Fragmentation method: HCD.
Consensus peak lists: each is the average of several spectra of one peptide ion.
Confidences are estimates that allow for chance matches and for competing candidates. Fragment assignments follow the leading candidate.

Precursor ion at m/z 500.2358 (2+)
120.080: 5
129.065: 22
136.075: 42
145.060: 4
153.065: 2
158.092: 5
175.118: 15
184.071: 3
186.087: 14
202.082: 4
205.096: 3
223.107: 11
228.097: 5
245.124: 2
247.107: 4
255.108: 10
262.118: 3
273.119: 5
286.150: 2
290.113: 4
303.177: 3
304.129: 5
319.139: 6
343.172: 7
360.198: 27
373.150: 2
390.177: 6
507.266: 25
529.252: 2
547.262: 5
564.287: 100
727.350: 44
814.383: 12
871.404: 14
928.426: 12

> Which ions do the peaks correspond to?
175.118 (y(1) +R) | 303.177 (y(3) +GA) | 360.198 (y(4) +G) | 507.266 (y(5) +F) | 564.287 (y(6) +G) | 727.350 (y(7) +Y) | 814.383 (y(8) +S) | 871.404 (y(9) +G) | 928.426 (y(10) +G) | 129.065 (b(2) +AG) | 186.087 (b(3) +G) | 273.119 (b(4) +S) | 286.150 (y(3)-17) | 343.172 (y(4)-17) | 547.262 (y(6)-17) | 255.108 (b(4)-18) | 158.092 (a(3)) | 245.124 (a(4)) | 145.060 (int(GS)) | 184.071 (int(GGS-18)) | 202.082 (int(GGS)) | 205.096 (int(GF)) | 262.118 (int(GFG)) | 319.139 (int(GFGG)) | 120.080 (imm F) | 136.075 (imm Y)

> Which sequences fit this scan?
* AGGSYGFGGAR (confident)

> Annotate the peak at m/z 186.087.
m/z 186.087 = b(3); the first 3 residues (AGG), charge 1+.

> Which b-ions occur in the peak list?
b2, b3 and b4.

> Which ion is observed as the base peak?
Ion y(6) is the peak at m/z 564.287: the last 6 residues (GFGGAR), charge 1+.